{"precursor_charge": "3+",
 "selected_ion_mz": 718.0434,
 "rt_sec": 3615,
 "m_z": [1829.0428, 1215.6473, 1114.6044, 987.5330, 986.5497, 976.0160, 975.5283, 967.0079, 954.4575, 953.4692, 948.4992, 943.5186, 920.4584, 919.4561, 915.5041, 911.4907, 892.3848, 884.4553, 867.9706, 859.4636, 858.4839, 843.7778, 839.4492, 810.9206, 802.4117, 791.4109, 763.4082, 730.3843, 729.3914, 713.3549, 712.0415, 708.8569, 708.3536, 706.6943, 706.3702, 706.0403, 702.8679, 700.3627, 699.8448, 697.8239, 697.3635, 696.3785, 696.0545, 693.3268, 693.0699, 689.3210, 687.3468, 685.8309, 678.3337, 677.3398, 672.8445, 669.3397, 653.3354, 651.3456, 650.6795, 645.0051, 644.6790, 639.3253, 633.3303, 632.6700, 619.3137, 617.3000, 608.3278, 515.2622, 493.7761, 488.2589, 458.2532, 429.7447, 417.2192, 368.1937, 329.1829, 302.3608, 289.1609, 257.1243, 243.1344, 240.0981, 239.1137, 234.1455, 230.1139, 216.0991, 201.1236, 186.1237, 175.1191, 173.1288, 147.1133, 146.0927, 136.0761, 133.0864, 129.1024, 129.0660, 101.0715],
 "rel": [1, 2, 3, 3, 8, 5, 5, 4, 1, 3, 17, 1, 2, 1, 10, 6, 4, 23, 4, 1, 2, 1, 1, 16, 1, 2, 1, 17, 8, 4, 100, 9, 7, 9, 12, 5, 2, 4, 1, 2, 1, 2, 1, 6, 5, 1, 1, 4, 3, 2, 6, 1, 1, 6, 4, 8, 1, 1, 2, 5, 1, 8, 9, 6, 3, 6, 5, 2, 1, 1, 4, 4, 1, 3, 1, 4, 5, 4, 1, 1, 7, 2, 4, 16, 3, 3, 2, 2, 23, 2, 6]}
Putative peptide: QQKFYLETQAGKLEAQNR, 99%
Modified residues: none | Elemental formula: C94H150N28O30 | Calculated monoisotopic mass: 2151.1073 Da | Error: +0.5 ppm | Matched intensity: 60% | Protein match: Citron Rho-interacting kinase (CIT, O14578) | Taxon: Homo sapiens
Peak identities: parent-H2O(3+) (712.0415) | y(15)(2+) (884.4553) | y(16)(2+) (948.4992) | y(6) (730.3843) | y(14)(2+) (810.9206) | y(8) (915.5041) | y(11)(2+) (608.3278) | y(9) (986.5497) | y(5) (617.3000) | y(13)(2+) (729.3914) | y(4) (488.2589) | b(4)-NH3 (515.2622) | y(12)(2+) (672.8445) | a(1) (101.0715) | y(8)(2+) (458.2532) | y(16)(3+) (632.6700) | b(2)-H2O (239.1137) | b(2)-NH3 (240.0981) | y(6)-NH3 (713.3549) | y(1) (175.1191) | b(2) (257.1243) | y(9)(2+) (493.7761) | b(5)-NH3 (678.3337) | y(10) (1114.6044) | b(7)-NH3 (920.4584) | AG internal (129.0660) | b(12)-H2O(2+) (702.8679) | y(11) (1215.6473) | imm. Y (136.0761) | y(7) (858.4839) | GK internal (186.1237) | b(5)-H2O (677.3398) | b(6)-NH3 (791.4109) | y(7)(2+) (429.7447) | b(10)(2+) (619.3137) | y(14)-NH3(2+) (802.4117) | TQ internal (230.1139) | b(3)-NH3 (368.1937) | y(2) (289.1609) | y(3) (417.2192) | b(15)-H2O(2+) (859.4636) | b(7)-H2O (919.4561) | LE internal (243.1344)

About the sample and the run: The sample comes from Homo sapiens. Proteolysis: trypsin. The technique used to fragment the peptides was HCD.